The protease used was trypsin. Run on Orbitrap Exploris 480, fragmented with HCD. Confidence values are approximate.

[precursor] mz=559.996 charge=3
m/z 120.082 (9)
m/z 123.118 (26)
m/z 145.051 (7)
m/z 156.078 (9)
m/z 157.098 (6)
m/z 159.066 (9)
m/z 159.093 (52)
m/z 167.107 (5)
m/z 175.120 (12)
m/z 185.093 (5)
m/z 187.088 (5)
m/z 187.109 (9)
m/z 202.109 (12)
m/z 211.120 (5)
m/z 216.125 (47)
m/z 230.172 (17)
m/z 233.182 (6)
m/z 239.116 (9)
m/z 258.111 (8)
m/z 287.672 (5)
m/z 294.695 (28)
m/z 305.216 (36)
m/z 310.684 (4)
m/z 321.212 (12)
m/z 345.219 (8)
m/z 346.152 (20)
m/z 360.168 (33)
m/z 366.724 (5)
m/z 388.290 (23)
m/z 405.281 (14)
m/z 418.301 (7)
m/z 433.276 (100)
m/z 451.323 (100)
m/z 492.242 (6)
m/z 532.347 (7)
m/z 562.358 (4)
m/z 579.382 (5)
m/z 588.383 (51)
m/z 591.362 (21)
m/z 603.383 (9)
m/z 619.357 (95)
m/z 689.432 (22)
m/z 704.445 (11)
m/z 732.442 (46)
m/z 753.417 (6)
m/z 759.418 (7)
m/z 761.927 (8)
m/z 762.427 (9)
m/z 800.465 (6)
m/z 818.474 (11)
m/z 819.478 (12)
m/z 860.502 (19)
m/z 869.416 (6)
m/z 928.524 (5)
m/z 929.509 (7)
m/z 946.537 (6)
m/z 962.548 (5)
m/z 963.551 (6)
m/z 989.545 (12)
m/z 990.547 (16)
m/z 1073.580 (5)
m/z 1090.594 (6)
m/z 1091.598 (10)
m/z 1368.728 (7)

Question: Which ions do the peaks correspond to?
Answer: W immonium (159.093); TH-CO internal (211.120); TH internal (239.116); QE internal (258.111); y2++ (294.695); cleaved tag (305.216); y3++ (345.219); a1 (405.281); b1 (433.276); y1 (451.323); y2 (588.383); a2 (591.362); b2 (619.357); y3 (689.432); a3 (704.445); b3 (732.442); y4-H2O (800.465); y4 (818.474); b4 (860.502); y5-H2O (928.524); y5-NH3 (929.509); y5 (946.537); b5 (989.545); b6 (1090.594)

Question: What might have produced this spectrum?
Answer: [+304.2071]-QWLQETHK[+304.2071]
Confidence in the match: confident, 99%

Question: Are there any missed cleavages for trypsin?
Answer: None were missed.

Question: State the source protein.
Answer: SEC14-like protein 1 (Sec14l1, A8Y5H7), residues 264 to 271.

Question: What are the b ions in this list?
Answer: b1, b2, b3, b4, b5 and b6.

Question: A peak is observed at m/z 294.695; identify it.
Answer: m/z 294.695 corresponds to y2++, i.e. the last 2 residues (HK), charge 2+.